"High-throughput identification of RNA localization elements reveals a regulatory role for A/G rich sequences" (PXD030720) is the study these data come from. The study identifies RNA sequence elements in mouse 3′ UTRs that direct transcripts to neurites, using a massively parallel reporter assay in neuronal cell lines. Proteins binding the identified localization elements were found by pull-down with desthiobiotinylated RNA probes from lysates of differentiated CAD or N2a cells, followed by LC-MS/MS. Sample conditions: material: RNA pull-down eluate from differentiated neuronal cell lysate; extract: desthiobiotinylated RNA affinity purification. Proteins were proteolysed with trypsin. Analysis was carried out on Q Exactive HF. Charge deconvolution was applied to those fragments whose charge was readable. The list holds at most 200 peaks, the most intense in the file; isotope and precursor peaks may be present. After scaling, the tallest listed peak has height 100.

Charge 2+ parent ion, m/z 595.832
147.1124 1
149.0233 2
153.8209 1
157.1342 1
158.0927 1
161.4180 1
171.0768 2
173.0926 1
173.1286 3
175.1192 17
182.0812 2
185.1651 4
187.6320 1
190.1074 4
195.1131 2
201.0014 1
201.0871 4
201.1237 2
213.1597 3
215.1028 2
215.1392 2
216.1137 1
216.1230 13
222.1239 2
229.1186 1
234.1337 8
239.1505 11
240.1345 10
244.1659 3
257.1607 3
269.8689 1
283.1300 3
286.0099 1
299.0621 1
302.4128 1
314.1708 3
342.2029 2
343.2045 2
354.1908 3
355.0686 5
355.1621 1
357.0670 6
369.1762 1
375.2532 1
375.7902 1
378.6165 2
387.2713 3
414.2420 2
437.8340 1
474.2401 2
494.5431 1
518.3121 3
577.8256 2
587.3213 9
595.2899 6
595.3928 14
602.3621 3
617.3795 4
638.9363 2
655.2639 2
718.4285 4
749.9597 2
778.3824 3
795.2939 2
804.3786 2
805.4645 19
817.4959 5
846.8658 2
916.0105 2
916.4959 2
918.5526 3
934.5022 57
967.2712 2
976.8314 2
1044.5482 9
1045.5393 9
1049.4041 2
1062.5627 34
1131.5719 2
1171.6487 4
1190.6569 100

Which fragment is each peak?
y1-NH3 158.0927, int. TV-CO 173.1286, y1 175.1192, int. VL-CO 185.1651, int. TV 201.1237, int. VL 213.1597, b2-H2O 239.1505, b2-NH3 240.1345, b2 257.1607, b3-NH3 369.1762, y3 387.2713, y4 518.3121, precursor-NH3²⁺ 587.3213, y5 617.3795, y6 718.4285, y7 805.4645, y8-H2O 916.4959, y8 934.5022, y9-H2O 1044.5482, y9-NH3 1045.5393, y9 1062.5627, precursor 1190.6569

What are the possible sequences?
KQESTVMVLR
ID confidence: secure
Alternative assignments: none close